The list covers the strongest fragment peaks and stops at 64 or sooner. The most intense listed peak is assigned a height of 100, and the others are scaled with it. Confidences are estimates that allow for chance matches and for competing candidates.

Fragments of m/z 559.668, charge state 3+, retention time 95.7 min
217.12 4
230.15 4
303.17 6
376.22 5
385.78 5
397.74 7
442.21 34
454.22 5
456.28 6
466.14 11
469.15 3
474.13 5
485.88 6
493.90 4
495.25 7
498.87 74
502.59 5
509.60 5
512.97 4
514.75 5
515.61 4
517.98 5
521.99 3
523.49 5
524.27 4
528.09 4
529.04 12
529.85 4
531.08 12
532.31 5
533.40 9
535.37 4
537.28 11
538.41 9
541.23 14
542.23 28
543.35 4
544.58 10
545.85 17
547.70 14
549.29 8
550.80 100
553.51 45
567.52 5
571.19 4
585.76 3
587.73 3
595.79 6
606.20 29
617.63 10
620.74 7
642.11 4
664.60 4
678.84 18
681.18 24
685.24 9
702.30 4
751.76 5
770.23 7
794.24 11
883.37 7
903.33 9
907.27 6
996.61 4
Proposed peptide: [+229.1629]-SLVLQLIQSYQR, probability 0.99
Modified residues: a TMT 6/10/11-plex tag on the N-terminus
Elemental formula: C73[13C]4H130N19[15N]O21
Calculated monoisotopic mass: 1675.9824 Da
Measured neutral mass: 1675.982 Da
Order not shown by the fragments: S1-V3, L4-Q5, Q8-S9, Q11-R12
What each peak is:
217.12 4 = unassigned
230.15 4 = unassigned
303.17 6 = y2
376.22 5 = unassigned
385.78 5 = unassigned
397.74 7 = y6++
442.21 34 = b6++
454.22 5 = y7++
456.28 6 = unassigned
466.14 11 = y3
469.15 3 = unassigned
474.13 5 = unassigned
485.88 6 = unassigned
493.90 4 = unassigned
495.25 7 = unassigned
498.87 74 = b7++
502.59 5 = unassigned
509.60 5 = unassigned
512.97 4 = unassigned
514.75 5 = unassigned
515.61 4 = unassigned
517.98 5 = unassigned
521.99 3 = unassigned
523.49 5 = unassigned
524.27 4 = unassigned
528.09 4 = unassigned
529.04 12 = b3
529.85 4 = b3 iso1
531.08 12 = unassigned
532.31 5 = unassigned
533.40 9 = unassigned
535.37 4 = unassigned
537.28 11 = unassigned
538.41 9 = unassigned
541.23 14 = unassigned
542.23 28 = unassigned
543.35 4 = unassigned
544.58 10 = unassigned
545.85 17 = unassigned
547.70 14 = unassigned
549.29 8 = unassigned
550.80 100 = unassigned
553.51 45 = unassigned
567.52 5 = unassigned
571.19 4 = unassigned
585.76 3 = unassigned
587.73 3 = unassigned
595.79 6 = unassigned
606.20 29 = b9++
617.63 10 = unassigned
620.74 7 = unassigned
642.11 4 = unassigned
664.60 4 = unassigned
678.84 18 = b10-H2O++
681.18 24 = y5
685.24 9 = unassigned
702.30 4 = unassigned
751.76 5 = unassigned
770.23 7 = b5
794.24 11 = y6
883.37 7 = b6
903.33 9 = unassigned
907.27 6 = y7
996.61 4 = b7

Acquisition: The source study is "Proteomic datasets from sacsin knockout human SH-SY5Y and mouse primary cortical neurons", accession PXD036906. In terms of species, the sample is from Mus musculus. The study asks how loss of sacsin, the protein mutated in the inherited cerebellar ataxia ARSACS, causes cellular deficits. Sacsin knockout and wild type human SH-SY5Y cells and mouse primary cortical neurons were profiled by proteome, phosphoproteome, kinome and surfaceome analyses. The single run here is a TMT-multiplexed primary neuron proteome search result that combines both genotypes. Digestion was done with trypsin. The method of fragmentation was CID. Fragment m/z values are accurate only to about 0.5.